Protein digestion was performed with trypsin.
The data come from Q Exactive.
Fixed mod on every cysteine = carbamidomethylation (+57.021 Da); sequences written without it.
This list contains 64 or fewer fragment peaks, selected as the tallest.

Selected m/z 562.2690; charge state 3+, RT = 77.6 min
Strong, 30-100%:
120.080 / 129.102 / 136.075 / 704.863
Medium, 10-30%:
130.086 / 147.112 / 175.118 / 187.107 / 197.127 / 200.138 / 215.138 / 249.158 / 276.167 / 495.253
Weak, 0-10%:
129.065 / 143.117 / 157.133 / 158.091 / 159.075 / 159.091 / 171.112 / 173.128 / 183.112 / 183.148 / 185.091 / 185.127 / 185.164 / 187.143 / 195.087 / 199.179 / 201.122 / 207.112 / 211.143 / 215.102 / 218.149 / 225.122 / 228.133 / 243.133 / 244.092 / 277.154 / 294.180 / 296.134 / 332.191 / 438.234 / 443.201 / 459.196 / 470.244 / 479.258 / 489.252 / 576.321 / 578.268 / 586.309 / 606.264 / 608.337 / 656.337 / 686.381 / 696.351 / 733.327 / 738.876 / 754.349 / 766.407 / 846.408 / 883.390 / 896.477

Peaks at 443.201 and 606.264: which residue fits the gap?
Measured gap 163.063 versus residue mass 163.063: a match to tyrosine (Y).

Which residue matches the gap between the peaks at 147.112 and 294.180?
Gap 147.068: phenylalanine (F), residue mass 147.068.

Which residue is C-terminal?
Lysine (K)

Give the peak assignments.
{"y1": 147.112, "y2": 294.180, "y4": 438.234, "y5": 495.253, "y6": 608.337, "y8": 766.407, "b4": 443.201, "b5": 606.264, "y1-H2O": 129.102, "y1-NH3": 130.086, "y2-NH3": 277.154, "a5": 578.268, "int LGG": 228.133, "int GTH": 296.134, "int GTHY": 459.196, "imm F": 120.080, "imm Y": 136.075}

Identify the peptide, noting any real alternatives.
#1 FGTHYPSEGTLGGSFK [firm]

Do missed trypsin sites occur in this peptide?
It has none.

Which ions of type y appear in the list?
y1, y2, y4, y5, y6 and y8.